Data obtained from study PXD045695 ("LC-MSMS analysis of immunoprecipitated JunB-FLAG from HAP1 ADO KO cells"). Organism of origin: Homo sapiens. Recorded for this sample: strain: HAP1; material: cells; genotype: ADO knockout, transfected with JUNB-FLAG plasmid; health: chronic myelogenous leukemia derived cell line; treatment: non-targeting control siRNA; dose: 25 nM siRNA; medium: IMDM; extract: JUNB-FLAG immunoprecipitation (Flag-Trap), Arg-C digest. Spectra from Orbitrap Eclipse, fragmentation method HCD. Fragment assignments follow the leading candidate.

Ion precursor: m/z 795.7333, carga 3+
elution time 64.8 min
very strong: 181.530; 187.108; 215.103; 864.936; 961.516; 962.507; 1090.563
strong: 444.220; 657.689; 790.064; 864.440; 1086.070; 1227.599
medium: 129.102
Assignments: y8 961.516 | y9 1090.563 | y10 1227.599 | y15^2 864.440 | y19^2 1086.070 | b2 215.103 | a2 187.108 | precursor-NH3^3 790.064 | y15^2+i 864.936
Assignment: DVSDLKALANMHESLEWLASR
Conf.: 90%
Other possibilities: none in contention
Modified residues: none | Chemical formula: C103H165N29O34S | Precursor error: -0.6 ppm | Bonds covered: 5 of 20 | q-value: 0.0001 | Protein match: Exocyst complex component 4 (EXOC4, Q96A65) | Residues: 703-723 | Measured neutral mass: 2384.178 Da | Order taken from the database: D1-V2, S3-K6, A7-M11, S14-R21